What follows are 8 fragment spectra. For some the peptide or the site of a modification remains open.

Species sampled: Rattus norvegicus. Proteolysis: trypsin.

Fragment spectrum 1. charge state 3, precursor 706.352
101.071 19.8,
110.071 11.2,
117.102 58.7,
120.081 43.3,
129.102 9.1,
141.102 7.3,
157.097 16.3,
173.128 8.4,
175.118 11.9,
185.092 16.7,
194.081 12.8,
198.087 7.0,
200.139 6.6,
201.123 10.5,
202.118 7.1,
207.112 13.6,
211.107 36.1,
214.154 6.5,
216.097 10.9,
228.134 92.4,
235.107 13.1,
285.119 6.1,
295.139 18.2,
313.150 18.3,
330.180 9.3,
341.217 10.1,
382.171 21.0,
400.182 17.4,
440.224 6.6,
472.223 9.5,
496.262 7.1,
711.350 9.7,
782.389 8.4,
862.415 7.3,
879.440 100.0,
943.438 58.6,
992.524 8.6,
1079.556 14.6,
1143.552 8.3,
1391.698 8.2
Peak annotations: [(175.118, "y1"), (943.438, "y8"), (472.223, "y8(2+)"), (1143.552, "y10"), (228.134, "b2"), (341.217, "b3"), (496.262, "y4-CH4SO"), (711.350, "y6-CH4SO"), (782.389, "y7-CH4SO"), (879.440, "y8-CH4SO"), (440.224, "y8-CH4SO(2+)"), (992.524, "y9-CH4SO"), (1079.556, "y10-CH4SO"), (1391.698, "y13-CH4SO"), (211.107, "b2-NH3"), (200.139, "a2"), (295.139, "int(PSQ-H2O)"), (313.150, "int(PSQ)"), (400.182, "int(SPSQ)"), (101.071, "imm. Q"), (110.071, "imm. H"), (120.081, "imm. F")]
Peptide call: VQLSFSPSQSLPASQTHM[+15.9949]R
Match probability: 0.90

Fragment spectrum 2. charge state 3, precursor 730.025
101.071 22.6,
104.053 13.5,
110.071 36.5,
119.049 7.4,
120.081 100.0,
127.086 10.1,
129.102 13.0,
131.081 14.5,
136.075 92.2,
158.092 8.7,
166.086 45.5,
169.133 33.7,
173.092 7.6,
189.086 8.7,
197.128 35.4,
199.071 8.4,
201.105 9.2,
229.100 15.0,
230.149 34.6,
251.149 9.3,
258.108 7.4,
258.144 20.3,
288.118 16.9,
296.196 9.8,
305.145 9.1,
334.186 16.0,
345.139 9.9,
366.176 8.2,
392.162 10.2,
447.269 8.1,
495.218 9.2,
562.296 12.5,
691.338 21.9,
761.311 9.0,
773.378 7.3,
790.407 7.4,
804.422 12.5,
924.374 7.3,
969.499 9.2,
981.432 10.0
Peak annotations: [(166.086, "y1"), (773.378, "y6"), (969.499, "y8"), (189.086, "b2"), (761.311, "b7"), (924.374, "b8"), (169.133, "int(PV-CO)"), (197.128, "int(PV)"), (201.105, "int(PM-CO)"), (229.100, "int(PM)"), (251.149, "int(HL)"), (258.108, "int(QE)"), (296.196, "int(PVV)"), (334.186, "int(PVH)"), (345.139, "int(SQE)"), (366.176, "int(HLD)"), (392.162, "int(PMY)"), (447.269, "int(PVHL)"), (495.218, "int(HLDE)"), (562.296, "int(PVHLD)"), (691.338, "int(PVHLDE)"), (101.071, "imm. Q"), (104.053, "imm. M"), (110.071, "imm. H"), (120.081, "imm. F"), (136.075, "imm. Y")]
Peptide call: TSQESPMYPVVPVHLDEIF
Match probability: 0.90

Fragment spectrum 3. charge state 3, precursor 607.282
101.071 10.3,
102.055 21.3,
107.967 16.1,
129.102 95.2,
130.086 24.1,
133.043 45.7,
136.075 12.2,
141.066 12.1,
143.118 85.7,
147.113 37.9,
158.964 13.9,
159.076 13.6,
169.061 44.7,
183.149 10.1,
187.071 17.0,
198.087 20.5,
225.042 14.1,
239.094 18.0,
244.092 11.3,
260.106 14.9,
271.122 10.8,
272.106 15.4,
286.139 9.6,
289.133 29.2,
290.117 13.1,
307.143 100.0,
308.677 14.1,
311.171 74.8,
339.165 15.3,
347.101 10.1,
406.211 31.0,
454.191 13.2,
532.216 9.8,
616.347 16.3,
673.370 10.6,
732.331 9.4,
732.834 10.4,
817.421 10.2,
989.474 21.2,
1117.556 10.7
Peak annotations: [(147.113, "y1"), (307.143, "y2"), (406.211, "y3"), (616.347, "y5"), (308.677, "y5(2+)"), (673.370, "y6"), (817.421, "y8"), (989.474, "y10"), (1117.556, "y11"), (732.331, "y14(2+)"), (187.071, "b2"), (244.092, "b3"), (129.102, "y1-H2O"), (130.086, "y1-NH3"), (289.133, "y2-H2O"), (290.117, "y2-NH3"), (169.061, "b2-H2O"), (339.165, "b4-H2O"), (454.191, "b5-H2O"), (102.055, "a1"), (159.076, "a2"), (260.106, "int(VC[+57.0215])"), (286.139, "int(GID)"), (347.101, "int(DAC[+57.0215])"), (133.043, "imm. C(cam)"), (732.834, "y14(2+) isotope")]
Peptide call: EGGIDAC[+57.0215]KGDSGGPLVC[+57.0215]K
Match probability: 0.99

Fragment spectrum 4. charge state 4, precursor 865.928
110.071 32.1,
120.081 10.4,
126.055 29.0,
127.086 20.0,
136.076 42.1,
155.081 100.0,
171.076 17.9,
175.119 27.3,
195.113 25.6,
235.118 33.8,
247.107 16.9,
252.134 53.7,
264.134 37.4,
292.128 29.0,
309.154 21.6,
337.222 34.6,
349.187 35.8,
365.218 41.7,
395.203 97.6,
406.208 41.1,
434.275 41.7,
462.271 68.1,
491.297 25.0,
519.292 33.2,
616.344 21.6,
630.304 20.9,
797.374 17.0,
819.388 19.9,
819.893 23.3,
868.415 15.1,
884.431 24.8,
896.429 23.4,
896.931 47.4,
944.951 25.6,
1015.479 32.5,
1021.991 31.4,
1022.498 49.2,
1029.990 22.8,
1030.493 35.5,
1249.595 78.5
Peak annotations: [(175.119, "y1"), (395.203, "y3"), (797.374, "y7"), (868.415, "y8"), (1015.479, "y9"), (1249.595, "y11"), (819.388, "y15(2+)"), (896.429, "y17(2+)"), (944.951, "y18(2+)"), (630.304, "y18(3+)"), (1021.991, "y20(2+)"), (292.128, "b2"), (247.107, "y4-NH3(2+)"), (264.134, "a2"), (252.134, "int(PPG)"), (309.154, "int(GPPG)"), (349.187, "int(PPPG)"), (365.218, "int(PPGL)"), (406.208, "int(PGPPG)"), (462.271, "int(PPPGL)"), (519.292, "int(PPGLPG)"), (110.071, "imm. H"), (120.081, "imm. F"), (136.076, "imm. Y"), (819.893, "y15(2+) isotope"), (896.931, "y17(2+) isotope"), (1022.498, "y20(2+) isotope")]
Peptide call: QYM[+15.9949]PPPGLPGPPGLPGPPGPPGHPHFASSIDYGR
Match probability: 0.35
Other candidates: QYMPPPGLP[+15.9949]GPPGLPGPPGPPGHPHFASSIDYGR (confidence 0.15); QYMPPPGLPGPP[+15.9949]GLPGPPGPPGHPHFASSIDYGR (confidence 0.15); QYMPPPGLPGPPGLP[+15.9949]GPPGPPGHPHFASSIDYGR (confidence 0.15); anything else (confidence 0.20)

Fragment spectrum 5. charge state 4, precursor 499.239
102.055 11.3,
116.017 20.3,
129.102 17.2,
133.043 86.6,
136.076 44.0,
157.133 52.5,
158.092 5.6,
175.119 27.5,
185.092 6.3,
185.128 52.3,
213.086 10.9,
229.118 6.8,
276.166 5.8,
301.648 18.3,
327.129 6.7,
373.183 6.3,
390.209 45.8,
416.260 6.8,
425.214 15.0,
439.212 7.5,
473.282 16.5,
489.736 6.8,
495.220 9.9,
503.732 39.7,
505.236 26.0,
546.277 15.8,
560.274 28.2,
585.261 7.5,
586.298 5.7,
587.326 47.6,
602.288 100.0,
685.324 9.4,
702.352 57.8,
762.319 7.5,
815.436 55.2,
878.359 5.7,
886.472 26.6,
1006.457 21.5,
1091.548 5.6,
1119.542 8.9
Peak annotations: [(175.119, "y1"), (276.166, "y2"), (390.209, "y3"), (505.236, "y4"), (602.288, "y5"), (301.648, "y5(2+)"), (762.319, "y6"), (586.298, "b5"), (439.212, "b7(2+)"), (1006.457, "b8"), (503.732, "b8(2+)"), (1119.542, "b9"), (560.274, "b9(2+)"), (158.092, "y1-NH3"), (373.183, "y3-NH3"), (585.261, "y5-NH3"), (495.220, "b8-NH3(2+)"), (1091.548, "a9"), (185.092, "int(PD-CO)"), (213.086, "int(PD)"), (327.129, "int(PDN)"), (102.055, "imm. E"), (133.043, "imm. C(cam)"), (136.076, "imm. Y")]
Peptide call: KADRDQYELLC[+57.0215]PDNTR
Match probability: 0.99

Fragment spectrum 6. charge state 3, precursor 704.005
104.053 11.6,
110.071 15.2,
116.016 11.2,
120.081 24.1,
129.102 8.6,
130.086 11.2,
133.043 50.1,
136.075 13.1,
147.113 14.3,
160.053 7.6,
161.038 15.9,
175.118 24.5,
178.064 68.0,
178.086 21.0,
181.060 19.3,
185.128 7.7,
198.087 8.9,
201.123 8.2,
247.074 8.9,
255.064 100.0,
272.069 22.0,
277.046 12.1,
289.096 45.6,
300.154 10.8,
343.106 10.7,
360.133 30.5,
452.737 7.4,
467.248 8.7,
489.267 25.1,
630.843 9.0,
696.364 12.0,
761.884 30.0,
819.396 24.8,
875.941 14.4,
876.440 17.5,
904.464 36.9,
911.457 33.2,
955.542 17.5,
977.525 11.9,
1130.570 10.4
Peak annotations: [(175.118, "y1"), (904.464, "y8"), (452.737, "y8(2+)"), (630.843, "y11(2+)"), (696.364, "y12(2+)"), (761.884, "y13(2+)"), (819.396, "y14(2+)"), (875.941, "y15(2+)"), (911.457, "y16(2+)"), (289.096, "b2"), (360.133, "b3"), (1130.570, "y10-NH3"), (272.069, "b2-NH3"), (343.106, "b3-NH3"), (133.043, "a1"), (185.128, "int(AL)"), (201.123, "int(IS)"), (247.074, "int(DM)"), (300.154, "int(ALD)"), (104.053, "imm. M"), (120.081, "imm. F"), (876.440, "y15(2+) isotope")]
Peptide call: C[+57.0215]QALDMMISRPPGFSPFR
Match probability: 0.90

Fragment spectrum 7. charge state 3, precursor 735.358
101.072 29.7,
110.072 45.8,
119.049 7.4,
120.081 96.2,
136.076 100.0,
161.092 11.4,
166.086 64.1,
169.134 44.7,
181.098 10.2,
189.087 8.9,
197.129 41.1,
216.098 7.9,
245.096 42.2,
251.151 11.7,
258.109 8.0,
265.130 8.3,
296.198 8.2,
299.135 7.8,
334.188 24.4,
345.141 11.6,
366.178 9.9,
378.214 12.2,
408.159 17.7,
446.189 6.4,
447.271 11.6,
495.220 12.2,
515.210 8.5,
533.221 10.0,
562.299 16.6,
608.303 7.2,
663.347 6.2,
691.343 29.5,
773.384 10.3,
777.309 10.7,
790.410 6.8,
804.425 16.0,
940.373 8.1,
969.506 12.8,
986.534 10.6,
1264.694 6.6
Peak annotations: [(166.086, "y1"), (773.384, "y6"), (969.506, "y8"), (1264.694, "y11"), (189.087, "b2"), (446.189, "b4"), (533.221, "b5"), (777.309, "b7"), (940.373, "b8"), (299.135, "b3-H2O"), (515.210, "b5-H2O"), (161.092, "a2"), (169.134, "int(PV-CO)"), (197.129, "int(PV)"), (216.098, "int(SQ)"), (245.096, "int(PM[+15.9949])"), (251.151, "int(HL)"), (258.109, "int(QE)"), (296.198, "int(PVV)"), (334.188, "int(PVH)"), (345.141, "int(SQE)"), (366.178, "int(HLD)"), (408.159, "int(PM[+15.9949]Y)"), (447.271, "int(PVHL)"), (495.220, "int(HLDE)"), (562.299, "int(PVHLD)"), (691.343, "int(PVHLDE)"), (101.072, "imm. Q"), (110.072, "imm. H"), (120.081, "imm. F"), (136.076, "imm. Y")]
Peptide call: TSQESPM[+15.9949]YPVVPVHLDEIF
Match probability: 0.90

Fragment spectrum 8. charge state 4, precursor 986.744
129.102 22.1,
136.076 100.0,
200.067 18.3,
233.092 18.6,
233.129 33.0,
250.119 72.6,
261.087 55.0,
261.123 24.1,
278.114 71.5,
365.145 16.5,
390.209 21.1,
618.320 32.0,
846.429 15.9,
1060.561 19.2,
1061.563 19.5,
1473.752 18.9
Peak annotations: [(390.209, "y3"), (618.320, "y5"), (846.429, "y7"), (1060.561, "y9"), (1473.752, "y13"), (278.114, "b2"), (365.145, "b3"), (261.087, "b2-NH3"), (250.119, "a2"), (233.129, "int(PY-CO)"), (261.123, "int(PY)"), (136.076, "imm. Y"), (1061.563, "y9 isotope")]
Peptide call: NYSPYYNTIDDLKDQIVDLTVGNNKTLLDIDNTR
Match probability: 0.60
Other candidates: anything else (confidence 0.40)